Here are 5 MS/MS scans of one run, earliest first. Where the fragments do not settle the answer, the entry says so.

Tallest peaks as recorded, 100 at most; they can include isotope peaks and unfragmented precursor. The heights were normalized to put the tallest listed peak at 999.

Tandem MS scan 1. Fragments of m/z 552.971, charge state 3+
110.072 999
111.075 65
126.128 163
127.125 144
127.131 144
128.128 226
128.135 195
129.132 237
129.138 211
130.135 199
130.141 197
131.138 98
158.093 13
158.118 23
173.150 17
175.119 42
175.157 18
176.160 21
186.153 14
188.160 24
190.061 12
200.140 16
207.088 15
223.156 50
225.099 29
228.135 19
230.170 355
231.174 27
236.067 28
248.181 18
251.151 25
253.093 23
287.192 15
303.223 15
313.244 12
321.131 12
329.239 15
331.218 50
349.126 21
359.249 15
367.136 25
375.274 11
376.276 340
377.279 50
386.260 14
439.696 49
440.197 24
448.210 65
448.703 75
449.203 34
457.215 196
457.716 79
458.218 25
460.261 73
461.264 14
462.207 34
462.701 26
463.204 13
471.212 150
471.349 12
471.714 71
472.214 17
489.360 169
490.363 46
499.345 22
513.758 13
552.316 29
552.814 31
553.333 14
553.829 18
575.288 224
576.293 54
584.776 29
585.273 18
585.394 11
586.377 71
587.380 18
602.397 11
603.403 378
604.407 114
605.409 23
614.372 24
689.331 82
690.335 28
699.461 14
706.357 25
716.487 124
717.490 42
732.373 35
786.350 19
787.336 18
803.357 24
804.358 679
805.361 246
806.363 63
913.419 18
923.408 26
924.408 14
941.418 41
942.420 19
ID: (tmt)-TEN(deam)NDHINLK(tmt)
ID confidence: 0.98
Not ruled out: none close
Modifications: a TMT 6/10/11-plex tag on the N-terminus, deamidation on N3 and a TMT 6/10/11-plex tag on K10
Backbone bonds with an ion: 9 of 9
Taxon: Mus musculus
Observed mass: 1655.891 Da
Stretches of unproven order: none
Annotation: 110.072 = imm(H); 111.075 = imm(H) isotope; 126.128 = reporter; 127.125 = reporter; 127.131 = reporter; 128.128 = reporter; 128.135 = reporter; 129.132 = reporter; 129.138 = reporter; 130.135 = reporter; 130.141 = reporter; 131.138 = reporter; 200.140 = int(IN-CO); 223.156 = int(HI-CO); 225.099 = int(DH-CO); 228.135 = int(IN); 230.170 = intact tag; 231.174 = intact tag isotope; 251.151 = int(HI); 253.093 = int(DH); 303.223 = a1; 331.218 = b1; 359.249 = y1-NH3; 367.136 = int(NDH); 376.276 = y1; 377.279 = y1 isotope; 460.261 = b2; 461.264 = b2 isotope; 462.207 = b6-H2O^2+; 462.701 = b6-NH3^2+; 463.204 = b6-NH3^2+ isotope; 471.212 = b6^2+; 471.349 = y2-H2O; 471.714 = b6^2+ isotope; 472.214 = b6^2+ 2nd isotope; 489.360 = y2; 490.363 = y2 isotope; 575.288 = b3; 576.293 = b3 isotope; 584.776 = b8^2+; 585.273 = b8^2+ isotope; 585.394 = y3-H2O; 586.377 = y3-NH3; 587.380 = y3-NH3 isotope; 603.403 = y3; 604.407 = y3 isotope; 605.409 = y3 2nd isotope; 689.331 = b4; 690.335 = b4 isotope; 699.461 = y4-NH3; 716.487 = y4; 717.490 = y4 isotope; 786.350 = b5-H2O; 787.336 = b5-NH3; 804.358 = b5; 805.361 = b5 isotope; 806.363 = b5 2nd isotope; 913.419 = a6; 923.408 = b6-H2O; 924.408 = b6-H2O isotope; 941.418 = b6; 942.420 = b6 isotope

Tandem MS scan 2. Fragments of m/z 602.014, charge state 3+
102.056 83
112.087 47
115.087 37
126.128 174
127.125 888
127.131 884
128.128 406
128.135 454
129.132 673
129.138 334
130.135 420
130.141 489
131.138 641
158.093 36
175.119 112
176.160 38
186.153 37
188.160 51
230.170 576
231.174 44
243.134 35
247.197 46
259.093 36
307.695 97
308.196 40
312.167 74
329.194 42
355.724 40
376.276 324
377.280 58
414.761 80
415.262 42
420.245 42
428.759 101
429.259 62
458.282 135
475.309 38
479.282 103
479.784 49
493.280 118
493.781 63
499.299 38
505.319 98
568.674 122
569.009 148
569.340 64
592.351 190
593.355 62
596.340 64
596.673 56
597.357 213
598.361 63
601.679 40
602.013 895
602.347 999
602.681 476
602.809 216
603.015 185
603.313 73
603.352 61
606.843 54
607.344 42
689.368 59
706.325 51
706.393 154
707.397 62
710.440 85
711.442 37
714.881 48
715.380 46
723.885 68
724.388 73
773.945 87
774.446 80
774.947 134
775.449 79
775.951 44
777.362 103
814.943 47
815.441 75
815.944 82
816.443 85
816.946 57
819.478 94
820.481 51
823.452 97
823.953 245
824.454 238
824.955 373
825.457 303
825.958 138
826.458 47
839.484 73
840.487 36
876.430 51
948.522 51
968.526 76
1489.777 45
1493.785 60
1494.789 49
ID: (tmt)-K(succ)RLEELNSEK(tmt)
ID confidence: 0.90
Not ruled out: none close
Modifications: a TMT 6/10/11-plex tag on the N-terminus, succinylation on K1 and a TMT 6/10/11-plex tag on K10
Backbone bonds with an ion: 8 of 9
Taxon: Mus musculus
Observed mass: 1803.020 Da
Stretches of unproven order: L3-E4
Annotation: 102.056 = imm(E); 112.087 = imm(R-NH3); 126.128 = reporter; 127.125 = reporter; 127.131 = reporter; 128.128 = reporter; 128.135 = reporter; 129.132 = reporter; 129.138 = reporter; 130.135 = reporter; 130.141 = reporter; 131.138 = reporter; 230.170 = intact tag; 231.174 = intact tag isotope; 307.695 = b2^2+; 308.196 = b2^2+ isotope; 355.724 = b3-NH3^2+; 376.276 = y1; 377.280 = y1 isotope; 420.245 = b4-NH3^2+; 428.759 = b4^2+; 429.259 = b4^2+ isotope; 458.282 = b1; 493.280 = b5^2+; 493.781 = b5^2+ isotope; 505.319 = y2; 592.351 = y3; 593.355 = y3 isotope; 596.340 = prec-NH3^3+; 596.673 = prec-NH3^3+ isotope; 597.357 = b2-NH3; 598.361 = b2-NH3 isotope; 602.013 = prec^3+; 602.347 = prec^3+ isotope; 602.681 = prec^3+ 2nd isotope; 603.015 = prec^3+ 3rd isotope; 606.843 = b7^2+; 607.344 = b7^2+ isotope; 689.368 = y4-NH3; 706.393 = y4; 707.397 = y4 isotope; 710.440 = b3-NH3; 711.442 = b3-NH3 isotope; 714.881 = b9^2+; 715.380 = b9^2+ isotope; 819.478 = y5; 820.481 = y5 isotope; 839.484 = b4-NH3; 840.487 = b4-NH3 isotope; 948.522 = y6; 968.526 = b5-NH3

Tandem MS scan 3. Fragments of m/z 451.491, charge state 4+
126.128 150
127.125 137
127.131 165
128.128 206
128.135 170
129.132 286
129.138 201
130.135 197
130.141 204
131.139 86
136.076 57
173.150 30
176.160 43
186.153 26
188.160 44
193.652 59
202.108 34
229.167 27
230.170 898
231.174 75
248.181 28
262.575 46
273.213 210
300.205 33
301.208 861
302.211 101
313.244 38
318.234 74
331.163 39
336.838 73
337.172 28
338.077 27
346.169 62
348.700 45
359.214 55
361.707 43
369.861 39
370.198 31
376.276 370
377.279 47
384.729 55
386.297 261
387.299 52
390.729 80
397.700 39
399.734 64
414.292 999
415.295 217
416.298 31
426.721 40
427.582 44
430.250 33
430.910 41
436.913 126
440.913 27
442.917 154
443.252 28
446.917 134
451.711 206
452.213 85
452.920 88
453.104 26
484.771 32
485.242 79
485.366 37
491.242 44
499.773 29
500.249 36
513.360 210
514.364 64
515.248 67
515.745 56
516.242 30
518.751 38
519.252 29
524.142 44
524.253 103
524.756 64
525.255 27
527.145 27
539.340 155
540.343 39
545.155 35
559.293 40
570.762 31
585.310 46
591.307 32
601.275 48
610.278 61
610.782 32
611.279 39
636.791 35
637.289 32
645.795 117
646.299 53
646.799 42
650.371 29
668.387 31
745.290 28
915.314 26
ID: (tmt)-AIVAGDQNVEYK(tmt) with a calcium ion in place of two protons (+37.947 Da) (unlocalised)
ID confidence: 0.90
Not ruled out: none close
Taxon: Mus musculus
Observed mass: 1801.935 Da
Annotation: 126.128 = reporter; 127.125 = reporter; 127.131 = reporter; 128.128 = reporter; 128.135 = reporter; 129.132 = reporter; 129.138 = reporter; 130.135 = reporter; 130.141 = reporter; 131.139 = reporter; 136.076 = imm(Y); 230.170 = intact tag; 231.174 = intact tag isotope; 273.213 = a1; 301.208 = b1; 302.211 = b1 isotope; 376.276 = y1; 377.279 = y1 isotope; 386.297 = a2; 387.299 = a2 isotope; 414.292 = b2; 415.295 = b2 isotope; 416.298 = b2 2nd isotope; 485.366 = a3; 513.360 = b3; 514.364 = b3 isotope; 515.248 = y6-H2O^2+; 515.745 = y6-H2O^2+ isotope; 516.242 = y6-H2O^2+ 2nd isotope; 524.253 = y6^2+; 524.756 = y6^2+ isotope; 525.255 = y6^2+ 2nd isotope; 539.340 = y2; 540.343 = y2 isotope; 601.275 = y8-H2O^2+; 610.278 = y8^2+; 610.782 = y8^2+ isotope; 611.279 = y8^2+ 2nd isotope; 636.791 = y9-H2O^2+; 637.289 = y9-H2O^2+ isotope; 645.795 = y9^2+; 646.299 = y9^2+ isotope; 646.799 = y9^2+ 2nd isotope

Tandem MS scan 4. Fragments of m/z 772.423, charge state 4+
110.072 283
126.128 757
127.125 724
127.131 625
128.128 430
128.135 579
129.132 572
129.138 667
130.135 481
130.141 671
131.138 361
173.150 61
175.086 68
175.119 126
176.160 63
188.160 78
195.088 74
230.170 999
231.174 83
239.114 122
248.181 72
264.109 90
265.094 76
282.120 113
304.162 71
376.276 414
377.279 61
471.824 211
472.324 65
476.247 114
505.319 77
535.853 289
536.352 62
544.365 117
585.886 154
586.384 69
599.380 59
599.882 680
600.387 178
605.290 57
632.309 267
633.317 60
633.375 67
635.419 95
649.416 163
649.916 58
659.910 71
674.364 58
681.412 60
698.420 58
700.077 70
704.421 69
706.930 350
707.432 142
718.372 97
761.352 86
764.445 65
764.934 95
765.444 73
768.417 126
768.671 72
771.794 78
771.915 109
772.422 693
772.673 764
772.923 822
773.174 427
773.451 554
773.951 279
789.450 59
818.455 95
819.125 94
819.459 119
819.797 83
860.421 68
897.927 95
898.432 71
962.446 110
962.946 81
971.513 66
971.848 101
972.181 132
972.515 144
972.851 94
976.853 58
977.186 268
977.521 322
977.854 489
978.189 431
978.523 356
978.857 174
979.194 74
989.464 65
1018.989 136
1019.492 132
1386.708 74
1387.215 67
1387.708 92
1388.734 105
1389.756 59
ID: (tmt)-GTEDELDK(tmt)YSEALK(tmt)DAQEK(tmt) isolated at M+1
ID confidence: 0.70
Not ruled out: none close
Observed mass: 3085.663 Da (M+1 peak)
Annotation: 126.128 = reporter; 127.125 = reporter; 127.131 = reporter; 128.128 = reporter; 128.135 = reporter; 129.132 = reporter; 129.138 = reporter; 130.135 = reporter; 130.141 = reporter; 131.138 = reporter; 230.170 = intact tag; 231.174 = intact tag isotope; 376.276 = y1; 377.279 = y1 isotope; 505.319 = y2; 632.309 = b4; 633.317 = b4 isotope; 633.375 = y3; 704.421 = y4; 761.352 = b5; 989.464 = b7

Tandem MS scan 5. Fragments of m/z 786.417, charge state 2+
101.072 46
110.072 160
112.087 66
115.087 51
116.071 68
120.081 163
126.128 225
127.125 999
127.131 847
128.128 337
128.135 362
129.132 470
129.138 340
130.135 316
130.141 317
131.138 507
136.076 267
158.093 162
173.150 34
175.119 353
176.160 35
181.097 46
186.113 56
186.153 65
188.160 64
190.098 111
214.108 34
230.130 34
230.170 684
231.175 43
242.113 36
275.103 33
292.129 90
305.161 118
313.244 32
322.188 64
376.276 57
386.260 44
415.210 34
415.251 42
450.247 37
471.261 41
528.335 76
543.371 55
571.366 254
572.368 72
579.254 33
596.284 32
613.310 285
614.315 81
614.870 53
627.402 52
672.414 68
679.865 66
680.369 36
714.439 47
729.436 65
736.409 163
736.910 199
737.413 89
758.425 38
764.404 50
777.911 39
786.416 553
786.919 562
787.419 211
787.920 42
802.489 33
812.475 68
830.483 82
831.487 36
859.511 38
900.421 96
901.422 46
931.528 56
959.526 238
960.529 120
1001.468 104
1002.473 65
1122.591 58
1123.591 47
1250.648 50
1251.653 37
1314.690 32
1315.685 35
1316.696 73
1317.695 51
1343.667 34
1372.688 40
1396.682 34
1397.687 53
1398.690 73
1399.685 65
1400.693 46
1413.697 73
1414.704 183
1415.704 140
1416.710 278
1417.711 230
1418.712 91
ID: (tmt)-LK(succ)TGTEYQFR
ID confidence: 0.90
Not ruled out: none close
Modifications: a TMT 6/10/11-plex tag on the N-terminus and succinylation on K2
Backbone bonds with an ion: 8 of 9
Taxon: Mus musculus
Observed mass: 1570.819 Da
Stretches of unproven order: L1-K2
Annotation: 101.072 = imm(Q); 112.087 = imm(R-NH3); 120.081 = imm(F); 126.128 = reporter; 127.125 = reporter; 127.131 = reporter; 128.128 = reporter; 128.135 = reporter; 129.132 = reporter; 129.138 = reporter; 130.135 = reporter; 130.141 = reporter; 131.138 = reporter; 136.076 = imm(Y); 158.093 = y1-NH3; 175.119 = y1; 230.170 = intact tag; 231.175 = intact tag isotope; 305.161 = y2-NH3; 322.188 = y2; 450.247 = y3; 471.261 = b6-H2O^2+; 543.371 = a2; 571.366 = b2; 572.368 = b2 isotope; 596.284 = y4-NH3; 613.310 = y4; 614.315 = y4 isotope; 672.414 = b3; 729.436 = b4; 777.911 = prec-NH3^2+; 786.416 = prec^2+; 786.919 = prec^2+ isotope; 787.419 = prec^2+ 2nd isotope; 787.920 = prec^2+ 3rd isotope; 802.489 = a5; 812.475 = b5-H2O; 830.483 = b5; 831.487 = b5 isotope; 900.421 = y7; 901.422 = y7 isotope; 931.528 = a6; 959.526 = b6; 960.529 = b6 isotope; 1001.468 = y8; 1002.473 = y8 isotope; 1122.591 = b7; 1123.591 = b7 isotope; 1250.648 = b8; 1251.653 = b8 isotope

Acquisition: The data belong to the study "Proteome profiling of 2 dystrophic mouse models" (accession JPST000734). The specimen is from Mus musculus. The sample: strain: C57BL/6 background; material: tibialis anterior muscle; health: mixed: healthy and Duchenne muscular dystrophy models; multiplexed genotypes: wild type, mdx, mdx52 (3 mice each); fraction: IEF fraction 47. Enzymatic digestion was performed using trypsin. For these measurements the instrument was Q Exactive and fragmentation was done by HCD.